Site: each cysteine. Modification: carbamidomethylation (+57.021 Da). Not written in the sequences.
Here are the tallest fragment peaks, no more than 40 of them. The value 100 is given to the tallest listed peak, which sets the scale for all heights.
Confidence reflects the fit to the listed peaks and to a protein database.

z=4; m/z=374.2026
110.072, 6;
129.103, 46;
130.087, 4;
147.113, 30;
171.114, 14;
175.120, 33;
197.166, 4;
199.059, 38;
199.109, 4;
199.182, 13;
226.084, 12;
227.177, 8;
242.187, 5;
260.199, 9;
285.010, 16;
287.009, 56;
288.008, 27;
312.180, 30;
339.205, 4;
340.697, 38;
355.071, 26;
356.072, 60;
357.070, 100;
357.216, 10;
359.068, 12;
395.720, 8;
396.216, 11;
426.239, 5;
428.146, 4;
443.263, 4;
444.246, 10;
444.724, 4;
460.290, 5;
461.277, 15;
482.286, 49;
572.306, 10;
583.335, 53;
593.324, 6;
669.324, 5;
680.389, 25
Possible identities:
1) KIN(+0.98)SQNQPTGIHR [90%]
2) KINSQ(+0.98)NQPTGIHR [10%]
Elemental formula: C62H104N22O21; Monoisotopic mass: 1492.7746 Da; Error: +4.4 ppm; Bonds covered: 9 of 12
Fragment annotation (top candidate):
mz,ion
110.072,imm(H)
175.120,y1
242.187,b2
312.180,y2
339.205,b3-18
340.697,y6(2+)
357.216,b3
395.720,y7-18(2+)
396.216,y7-17(2+)
426.239,b4-18
444.246,b4
482.286,y4
572.306,b5
583.335,y5
669.324,b6-17
680.389,y6

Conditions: Species sampled: Homo sapiens. The digest was prepared with trypsin. Fragmented by HCD.